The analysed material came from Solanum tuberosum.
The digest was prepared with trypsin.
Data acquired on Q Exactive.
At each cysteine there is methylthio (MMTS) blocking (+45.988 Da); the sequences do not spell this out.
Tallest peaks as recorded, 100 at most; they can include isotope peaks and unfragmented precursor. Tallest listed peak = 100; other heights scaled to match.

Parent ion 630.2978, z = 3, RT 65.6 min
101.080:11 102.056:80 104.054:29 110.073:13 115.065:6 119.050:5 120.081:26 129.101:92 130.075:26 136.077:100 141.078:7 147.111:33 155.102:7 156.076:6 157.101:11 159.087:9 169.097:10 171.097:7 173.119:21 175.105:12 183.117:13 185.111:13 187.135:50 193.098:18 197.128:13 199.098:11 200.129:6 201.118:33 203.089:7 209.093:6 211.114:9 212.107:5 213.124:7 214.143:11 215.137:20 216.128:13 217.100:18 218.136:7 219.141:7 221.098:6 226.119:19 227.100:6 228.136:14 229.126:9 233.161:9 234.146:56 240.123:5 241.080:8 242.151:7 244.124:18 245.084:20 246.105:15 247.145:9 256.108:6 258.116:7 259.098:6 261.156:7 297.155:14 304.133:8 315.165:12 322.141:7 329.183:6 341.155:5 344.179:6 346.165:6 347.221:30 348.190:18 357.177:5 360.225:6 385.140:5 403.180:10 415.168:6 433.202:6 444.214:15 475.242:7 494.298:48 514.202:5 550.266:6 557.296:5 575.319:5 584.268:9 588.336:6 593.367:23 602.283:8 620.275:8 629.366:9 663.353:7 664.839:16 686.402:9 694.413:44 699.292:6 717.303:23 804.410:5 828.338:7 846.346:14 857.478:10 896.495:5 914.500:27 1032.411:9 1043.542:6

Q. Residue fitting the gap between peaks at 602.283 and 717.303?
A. The residue mass of aspartate (D) is 115.027, which matches the gap of 115.020.

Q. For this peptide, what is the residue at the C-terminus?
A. The residue is lysine (K).

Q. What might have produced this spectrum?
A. DKAEGTDEEGYTVFISK
Estimated confidence: 0.99

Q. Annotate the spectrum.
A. 102.06 is E immonium, 120.08 is F immonium, 129.10 is y1-H2O, 136.08 is Y immonium, 147.11 is y1, 226.12 is b2-H2O, 227.10 is b2-NH3, 234.15 is y2, 297.16 is b3-H2O, 315.17 is b3, 322.14 is int. GYT, 329.18 is int. KAE, 348.19 is int. TVF, 415.17 is b8-NH3²⁺, 444.21 is b4, 494.30 is y4, 584.27 is b6-H2O, 593.37 is y5, 602.28 is b6, 694.41 is y6, 699.29 is b7-H2O, 717.30 is b7, 828.34 is b8-H2O, 846.35 is b8, 857.48 is y7, 896.50 is y8-H2O, 914.50 is y8, 1032.41 is b10, 1043.54 is y9